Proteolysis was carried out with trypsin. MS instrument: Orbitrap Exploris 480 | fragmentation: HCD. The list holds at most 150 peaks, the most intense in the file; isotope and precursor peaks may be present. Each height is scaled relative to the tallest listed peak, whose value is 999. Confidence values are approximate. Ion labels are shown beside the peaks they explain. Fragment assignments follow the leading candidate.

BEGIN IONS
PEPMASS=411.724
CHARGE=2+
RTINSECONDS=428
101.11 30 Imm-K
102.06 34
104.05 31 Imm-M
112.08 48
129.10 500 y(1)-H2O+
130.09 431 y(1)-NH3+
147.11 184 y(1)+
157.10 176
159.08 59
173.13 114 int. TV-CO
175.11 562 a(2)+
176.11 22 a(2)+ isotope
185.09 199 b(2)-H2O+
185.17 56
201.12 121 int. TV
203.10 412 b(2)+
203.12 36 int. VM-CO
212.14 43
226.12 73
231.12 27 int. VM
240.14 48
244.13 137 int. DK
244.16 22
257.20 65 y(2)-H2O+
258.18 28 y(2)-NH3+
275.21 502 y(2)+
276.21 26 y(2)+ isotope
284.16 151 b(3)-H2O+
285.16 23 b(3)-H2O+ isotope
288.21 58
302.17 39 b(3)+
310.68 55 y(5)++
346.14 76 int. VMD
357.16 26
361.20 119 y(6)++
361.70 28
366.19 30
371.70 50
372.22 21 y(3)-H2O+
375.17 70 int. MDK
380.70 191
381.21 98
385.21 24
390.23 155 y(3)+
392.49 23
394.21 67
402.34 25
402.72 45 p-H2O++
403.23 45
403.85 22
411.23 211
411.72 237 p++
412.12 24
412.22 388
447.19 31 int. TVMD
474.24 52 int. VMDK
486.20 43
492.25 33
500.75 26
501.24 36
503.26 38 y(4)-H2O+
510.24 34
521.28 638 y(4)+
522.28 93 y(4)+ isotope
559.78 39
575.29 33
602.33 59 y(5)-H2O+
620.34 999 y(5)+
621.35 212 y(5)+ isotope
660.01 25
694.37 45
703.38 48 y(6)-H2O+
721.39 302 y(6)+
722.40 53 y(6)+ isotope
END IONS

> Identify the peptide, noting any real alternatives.
TTVMDKK (0.99)

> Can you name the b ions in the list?
b2 and b3.

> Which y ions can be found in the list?
y1, y2, y3, y4, y5 and y6.